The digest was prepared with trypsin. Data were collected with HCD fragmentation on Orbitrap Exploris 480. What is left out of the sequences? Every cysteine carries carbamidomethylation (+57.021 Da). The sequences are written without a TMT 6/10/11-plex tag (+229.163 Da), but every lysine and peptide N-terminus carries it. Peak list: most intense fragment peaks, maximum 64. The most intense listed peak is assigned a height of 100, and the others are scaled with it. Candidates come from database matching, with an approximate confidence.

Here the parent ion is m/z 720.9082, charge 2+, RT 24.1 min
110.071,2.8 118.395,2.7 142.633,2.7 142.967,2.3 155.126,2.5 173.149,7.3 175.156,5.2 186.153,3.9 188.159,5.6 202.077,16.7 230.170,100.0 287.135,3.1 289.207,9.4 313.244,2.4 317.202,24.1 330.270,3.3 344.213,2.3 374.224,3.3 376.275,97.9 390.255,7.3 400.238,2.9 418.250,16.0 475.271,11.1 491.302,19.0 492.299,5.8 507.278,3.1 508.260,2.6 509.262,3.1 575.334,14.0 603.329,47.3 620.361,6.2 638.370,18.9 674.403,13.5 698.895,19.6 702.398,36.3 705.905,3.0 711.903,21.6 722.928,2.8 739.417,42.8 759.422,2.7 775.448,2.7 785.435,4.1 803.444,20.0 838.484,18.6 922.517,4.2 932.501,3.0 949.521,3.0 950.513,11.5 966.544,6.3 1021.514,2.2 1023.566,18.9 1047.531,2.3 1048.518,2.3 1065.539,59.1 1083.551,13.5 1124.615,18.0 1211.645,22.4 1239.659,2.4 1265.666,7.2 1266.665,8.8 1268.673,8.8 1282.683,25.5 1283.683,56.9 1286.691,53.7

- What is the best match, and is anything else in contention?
  STGQVTFDK [99%]

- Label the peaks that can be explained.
  230.170 (intact tag); 287.135 (internal-TGQ); 289.207 (a1); 317.202 (b1); 376.275 (y1); 390.255 (a2); 400.238 (b2-H2O); 418.250 (b2); 475.271 (b3); 491.302 (y2); 575.334 (a4); 603.329 (b4); 620.361 (y3-H2O); 638.370 (y3); 674.403 (a5); 702.398 (b5); 711.903 (precursor-H2O++); 739.417 (y4); 775.448 (a6); 785.435 (b6-H2O); 803.444 (b6); 838.484 (y5); 922.517 (a7); 932.501 (b7-H2O); 949.521 (y6-NH3); 950.513 (b7); 966.544 (y6); 1023.566 (y7); 1047.531 (b8-H2O); 1048.518 (b8-NH3); 1065.539 (b8); 1124.615 (y8)

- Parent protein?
  TonB-dependent receptor (EU348_04870, A0A411DJK7, Chryseobacterium indologenes), residues 65 to 73.